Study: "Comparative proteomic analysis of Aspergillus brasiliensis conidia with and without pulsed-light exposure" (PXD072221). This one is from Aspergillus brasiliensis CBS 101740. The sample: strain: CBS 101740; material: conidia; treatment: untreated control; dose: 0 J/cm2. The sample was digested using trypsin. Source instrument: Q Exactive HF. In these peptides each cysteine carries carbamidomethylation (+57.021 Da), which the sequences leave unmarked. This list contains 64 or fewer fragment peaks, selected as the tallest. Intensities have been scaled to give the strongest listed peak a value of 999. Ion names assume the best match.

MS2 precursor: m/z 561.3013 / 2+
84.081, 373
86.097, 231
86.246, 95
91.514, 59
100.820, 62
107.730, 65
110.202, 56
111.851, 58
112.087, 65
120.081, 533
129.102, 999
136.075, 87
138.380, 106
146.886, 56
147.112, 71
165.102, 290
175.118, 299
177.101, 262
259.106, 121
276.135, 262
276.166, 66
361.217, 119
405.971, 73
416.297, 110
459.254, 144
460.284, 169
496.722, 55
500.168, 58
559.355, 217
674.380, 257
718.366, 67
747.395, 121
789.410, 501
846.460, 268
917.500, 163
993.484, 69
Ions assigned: [(175.118, "y1"), (361.217, "y3"), (460.284, "y4"), (559.355, "y5"), (674.380, "y6"), (789.410, "y7"), (917.500, "y8"), (459.254, "y8^2"), (177.101, "a2"), (84.081, "Imm-K-17"), (112.087, "Imm-R-17"), (120.081, "Imm-F")]
Suggested sequence: GFKDDVVSVR [99%]
Modifications: none
Chemical formula: C49H80N14O16
Matched intensity: 47%
Bond coverage: 7 of 9
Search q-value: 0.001
Source protein: Importin N-terminal domain-containing protein (ASPBRDRAFT_56481, A0A1L9UGB0)
Protein positions: 187-196
Taxon: Aspergillus brasiliensis